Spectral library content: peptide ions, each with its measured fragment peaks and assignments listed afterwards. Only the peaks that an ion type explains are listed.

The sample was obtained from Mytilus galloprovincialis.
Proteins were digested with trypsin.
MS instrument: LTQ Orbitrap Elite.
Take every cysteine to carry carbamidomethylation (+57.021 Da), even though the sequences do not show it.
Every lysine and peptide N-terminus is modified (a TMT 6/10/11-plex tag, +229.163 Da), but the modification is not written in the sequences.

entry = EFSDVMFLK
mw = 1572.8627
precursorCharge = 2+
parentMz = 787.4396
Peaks
120.081 / 20 [immonium F]
230.170 / 89 [whole tag]
331.218 / 27 [a1]
359.213 / 27 [b1]
376.277 / 29 [y1]
489.357 / 12 [y2]
636.430 / 33 [y3]
708.341 / 100 [b4]
767.471 / 22 [y4]
807.408 / 70 [b5]
866.538 / 36 [y5]
938.446 / 96 [b6]
1057.524 / 22 [a7]
1085.508 / 42 [b7]
1198.607 / 16 [b8]
Probability: 0.99